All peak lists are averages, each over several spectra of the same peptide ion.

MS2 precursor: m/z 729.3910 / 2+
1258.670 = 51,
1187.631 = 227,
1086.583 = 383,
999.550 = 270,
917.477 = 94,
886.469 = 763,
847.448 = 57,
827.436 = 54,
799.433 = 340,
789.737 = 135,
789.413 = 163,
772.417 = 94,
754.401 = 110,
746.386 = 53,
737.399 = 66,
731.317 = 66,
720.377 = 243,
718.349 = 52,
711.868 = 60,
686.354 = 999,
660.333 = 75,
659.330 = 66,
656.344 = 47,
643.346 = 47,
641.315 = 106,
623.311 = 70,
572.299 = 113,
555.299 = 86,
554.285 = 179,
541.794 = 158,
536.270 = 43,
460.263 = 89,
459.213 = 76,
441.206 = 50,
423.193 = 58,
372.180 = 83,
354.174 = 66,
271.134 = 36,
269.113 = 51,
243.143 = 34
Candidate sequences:
  GAAATSLSLPEWVR (prob. 0.99)
Calculated mass: 1456.7674 Da
Identified fragments: 243.143 -> a4; 271.134 -> b4; 354.174 -> b5-18; 372.180 -> b5; 441.206 -> b6-18; 459.213 -> b6; 460.263 -> y3; 554.285 -> b7-18; 572.299 -> b7; 641.315 -> b8-18; 656.344 -> y12-18^2+; 659.330 -> b8; 686.354 -> y5; 720.377 -> p-18^2+; 754.401 -> b9-18; 772.417 -> b9; 799.433 -> y6; 886.469 -> y7; 999.550 -> y8; 1086.583 -> y9; 1187.631 -> y10; 1258.670 -> y11

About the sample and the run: Taxon: Zea mays. Fragmentation used: CID.